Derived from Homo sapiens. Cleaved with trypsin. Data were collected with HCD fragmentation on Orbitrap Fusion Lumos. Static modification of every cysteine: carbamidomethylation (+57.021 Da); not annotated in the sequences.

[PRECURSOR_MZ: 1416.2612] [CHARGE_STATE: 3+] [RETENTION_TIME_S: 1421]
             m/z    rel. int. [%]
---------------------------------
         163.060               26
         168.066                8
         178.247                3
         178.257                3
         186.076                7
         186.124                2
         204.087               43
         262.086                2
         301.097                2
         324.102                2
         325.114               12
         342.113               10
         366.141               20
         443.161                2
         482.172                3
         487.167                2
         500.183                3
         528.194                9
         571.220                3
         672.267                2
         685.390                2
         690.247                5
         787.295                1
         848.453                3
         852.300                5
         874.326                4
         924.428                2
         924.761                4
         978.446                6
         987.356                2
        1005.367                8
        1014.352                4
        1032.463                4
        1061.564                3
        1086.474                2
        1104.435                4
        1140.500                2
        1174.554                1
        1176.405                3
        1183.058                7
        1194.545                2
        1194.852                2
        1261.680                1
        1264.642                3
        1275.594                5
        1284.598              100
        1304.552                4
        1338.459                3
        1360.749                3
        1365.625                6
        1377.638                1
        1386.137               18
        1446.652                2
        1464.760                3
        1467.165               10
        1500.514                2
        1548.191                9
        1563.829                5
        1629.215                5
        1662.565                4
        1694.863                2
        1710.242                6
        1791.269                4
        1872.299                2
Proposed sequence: STGKPTLYNVSLVMSDTAGTCY carrying about 1882 Da of N-glycan of unsettled composition
P(correct): 0.90
Observed mass: 4245.762 Da
Peak assignments:
HexNAc-2H2O	168.066
HexNAc-H2O	186.076
internal GK	186.124
HexNAc	204.087
internal TC	262.086
y2-H2O	324.102
y2	342.113
HexHexNAc	366.141
y3	443.161
y4-H2O	482.172
y4	500.183
Hex2HexNAc	528.194
y5	571.220
y6	672.267
b7	685.390
y7	787.295
b8	848.453
y8	874.326
Y2(3+)	924.428
Y2(3+)+i	924.761
Y3(3+)	978.446
y9-H2O	987.356
y9	1005.367
Y4(3+)	1032.463
b10	1061.564
Y5(3+)	1086.474
y10	1104.435
Y0(2+)	1183.058
b12	1261.680
Y1(2+)	1284.598
y12	1304.552
b13	1360.749
Y2(2+)	1386.137
Y3(2+)	1467.165
Y4(2+)	1548.191
Y5(2+)	1629.215